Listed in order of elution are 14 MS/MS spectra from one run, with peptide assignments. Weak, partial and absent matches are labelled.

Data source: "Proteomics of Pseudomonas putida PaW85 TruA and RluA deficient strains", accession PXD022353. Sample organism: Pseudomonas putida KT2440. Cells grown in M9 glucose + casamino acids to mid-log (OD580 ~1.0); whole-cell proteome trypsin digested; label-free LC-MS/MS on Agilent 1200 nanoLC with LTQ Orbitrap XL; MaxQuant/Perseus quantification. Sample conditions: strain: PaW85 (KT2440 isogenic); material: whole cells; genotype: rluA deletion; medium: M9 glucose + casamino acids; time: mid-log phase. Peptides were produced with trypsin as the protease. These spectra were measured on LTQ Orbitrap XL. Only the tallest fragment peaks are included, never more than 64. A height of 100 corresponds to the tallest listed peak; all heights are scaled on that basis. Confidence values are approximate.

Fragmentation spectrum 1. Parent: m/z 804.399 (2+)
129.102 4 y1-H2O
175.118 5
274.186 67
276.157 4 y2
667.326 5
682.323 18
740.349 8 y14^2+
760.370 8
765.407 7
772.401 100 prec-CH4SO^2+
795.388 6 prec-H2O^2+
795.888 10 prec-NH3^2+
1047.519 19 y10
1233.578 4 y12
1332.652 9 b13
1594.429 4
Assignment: KM(ox)VADAGDKVTAEEK (90%)

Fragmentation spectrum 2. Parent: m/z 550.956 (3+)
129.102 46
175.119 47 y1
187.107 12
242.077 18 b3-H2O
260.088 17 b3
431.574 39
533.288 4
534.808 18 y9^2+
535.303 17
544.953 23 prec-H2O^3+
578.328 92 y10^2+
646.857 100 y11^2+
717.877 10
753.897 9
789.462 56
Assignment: GSDVHSLGRIEEPVR (90%)

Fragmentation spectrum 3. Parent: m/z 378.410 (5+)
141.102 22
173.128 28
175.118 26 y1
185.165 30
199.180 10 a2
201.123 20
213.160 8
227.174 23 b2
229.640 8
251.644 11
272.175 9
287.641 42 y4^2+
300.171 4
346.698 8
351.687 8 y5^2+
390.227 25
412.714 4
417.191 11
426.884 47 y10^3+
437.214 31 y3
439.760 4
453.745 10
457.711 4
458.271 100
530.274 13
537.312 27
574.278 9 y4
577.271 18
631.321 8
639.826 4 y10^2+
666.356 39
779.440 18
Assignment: LLVQGVGTRFDKHFDR (80%); LLIQGVGSRFDKHFDR (10%)
Another sequence also explains some of the peaks.

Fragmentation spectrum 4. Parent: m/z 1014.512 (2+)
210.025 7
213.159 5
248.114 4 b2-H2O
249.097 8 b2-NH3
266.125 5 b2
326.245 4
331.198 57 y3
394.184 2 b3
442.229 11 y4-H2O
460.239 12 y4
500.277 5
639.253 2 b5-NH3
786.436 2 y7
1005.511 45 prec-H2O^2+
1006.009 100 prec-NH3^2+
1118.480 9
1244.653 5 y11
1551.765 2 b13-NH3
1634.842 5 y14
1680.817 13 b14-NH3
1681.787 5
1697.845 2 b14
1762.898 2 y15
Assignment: QHQFDKVEMVQVVEPSK (90%)

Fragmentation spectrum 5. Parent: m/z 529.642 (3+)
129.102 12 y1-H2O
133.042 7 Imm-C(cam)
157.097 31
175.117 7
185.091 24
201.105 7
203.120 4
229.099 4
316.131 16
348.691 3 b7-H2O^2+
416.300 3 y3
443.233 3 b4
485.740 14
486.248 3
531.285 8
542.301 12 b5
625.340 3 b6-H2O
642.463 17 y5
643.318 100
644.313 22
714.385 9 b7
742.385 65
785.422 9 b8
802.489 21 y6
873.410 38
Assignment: RQSAVTAAC(cam)LLLRK (90%)

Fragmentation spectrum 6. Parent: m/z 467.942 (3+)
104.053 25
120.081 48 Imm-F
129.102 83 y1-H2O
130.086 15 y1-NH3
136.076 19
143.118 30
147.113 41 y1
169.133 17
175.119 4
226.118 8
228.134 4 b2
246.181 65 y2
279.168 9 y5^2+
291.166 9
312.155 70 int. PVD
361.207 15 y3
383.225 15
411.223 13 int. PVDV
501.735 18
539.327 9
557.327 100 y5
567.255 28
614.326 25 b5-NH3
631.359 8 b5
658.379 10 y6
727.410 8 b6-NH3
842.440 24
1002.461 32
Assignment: LNKFQLTPVDVK (99%)

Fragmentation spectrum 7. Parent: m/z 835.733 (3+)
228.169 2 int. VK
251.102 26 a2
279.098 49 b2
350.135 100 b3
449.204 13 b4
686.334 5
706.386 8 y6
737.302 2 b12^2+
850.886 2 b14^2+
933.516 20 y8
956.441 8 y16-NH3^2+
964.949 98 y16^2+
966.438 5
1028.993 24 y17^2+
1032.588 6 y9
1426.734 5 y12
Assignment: DYAVKPMNC(cam)PC(cam)HVQVFNQGLK (90%)

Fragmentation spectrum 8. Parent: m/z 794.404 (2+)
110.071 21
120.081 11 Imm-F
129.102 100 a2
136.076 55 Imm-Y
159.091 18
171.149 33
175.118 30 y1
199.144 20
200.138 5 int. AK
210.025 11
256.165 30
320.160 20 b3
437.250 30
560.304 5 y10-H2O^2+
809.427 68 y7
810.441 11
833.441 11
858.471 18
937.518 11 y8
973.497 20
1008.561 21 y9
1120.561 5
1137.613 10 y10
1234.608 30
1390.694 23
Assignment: GVYMEAKPFSVGFR (85%)
Probably mixed in: VVGVNFDGLQGQDLK, 2+, precursor 794.92. Ions: b2 199.14, b3 256.17, y8 858.47, y9 973.50, y10 1120.56, y11 1234.61, y13 1390.69

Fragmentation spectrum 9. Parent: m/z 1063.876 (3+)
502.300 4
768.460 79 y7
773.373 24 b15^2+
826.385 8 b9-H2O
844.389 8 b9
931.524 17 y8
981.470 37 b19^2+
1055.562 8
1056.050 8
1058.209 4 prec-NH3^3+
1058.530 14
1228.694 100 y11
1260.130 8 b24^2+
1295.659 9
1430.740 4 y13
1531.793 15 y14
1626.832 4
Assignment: FPNGNAAATPFVDKDITSDPSIYPPAEVKK (90%)

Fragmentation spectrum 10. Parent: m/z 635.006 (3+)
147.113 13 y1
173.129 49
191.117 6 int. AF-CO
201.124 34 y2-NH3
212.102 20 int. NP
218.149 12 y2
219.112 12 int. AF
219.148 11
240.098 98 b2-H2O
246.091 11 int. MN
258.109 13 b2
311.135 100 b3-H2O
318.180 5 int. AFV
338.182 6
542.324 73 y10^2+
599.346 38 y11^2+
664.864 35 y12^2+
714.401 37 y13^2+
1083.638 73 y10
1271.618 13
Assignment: EQAFVMNPEIKVGELAK (90%)

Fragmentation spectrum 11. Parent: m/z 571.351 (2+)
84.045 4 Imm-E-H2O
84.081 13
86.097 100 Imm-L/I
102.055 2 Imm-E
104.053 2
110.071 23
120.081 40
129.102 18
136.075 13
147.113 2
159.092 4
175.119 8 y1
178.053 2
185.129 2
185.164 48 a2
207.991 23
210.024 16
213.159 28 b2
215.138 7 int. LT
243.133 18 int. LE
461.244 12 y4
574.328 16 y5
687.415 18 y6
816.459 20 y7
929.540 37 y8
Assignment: VILEILTQGR (99%)

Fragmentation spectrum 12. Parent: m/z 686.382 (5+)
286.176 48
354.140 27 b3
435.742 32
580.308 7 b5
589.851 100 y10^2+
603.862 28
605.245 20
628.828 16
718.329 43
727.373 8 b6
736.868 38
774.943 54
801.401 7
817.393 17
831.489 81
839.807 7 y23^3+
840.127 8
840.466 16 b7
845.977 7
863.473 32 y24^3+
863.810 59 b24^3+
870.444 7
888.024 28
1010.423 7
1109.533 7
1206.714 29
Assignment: TDHILFIASGAFHLSKPSDLVPELQGRLPIR (60%)

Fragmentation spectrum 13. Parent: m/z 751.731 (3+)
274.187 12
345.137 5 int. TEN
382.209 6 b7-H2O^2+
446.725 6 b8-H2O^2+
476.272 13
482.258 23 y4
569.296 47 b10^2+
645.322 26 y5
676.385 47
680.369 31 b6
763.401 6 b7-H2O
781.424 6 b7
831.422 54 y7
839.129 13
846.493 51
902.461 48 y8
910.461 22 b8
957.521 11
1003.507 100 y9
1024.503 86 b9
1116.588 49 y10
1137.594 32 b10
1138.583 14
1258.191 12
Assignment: HQSLTLTENLLTASVYSFTK (99%)

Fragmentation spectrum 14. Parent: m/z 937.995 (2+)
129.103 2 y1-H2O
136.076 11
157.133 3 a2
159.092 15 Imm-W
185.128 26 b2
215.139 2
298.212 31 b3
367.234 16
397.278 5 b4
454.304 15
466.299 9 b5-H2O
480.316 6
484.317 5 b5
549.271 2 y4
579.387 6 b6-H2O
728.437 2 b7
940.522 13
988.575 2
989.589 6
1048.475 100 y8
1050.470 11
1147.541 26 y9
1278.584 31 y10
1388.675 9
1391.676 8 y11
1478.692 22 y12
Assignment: ALIVSLMVPC(cam)IEESWK (99%)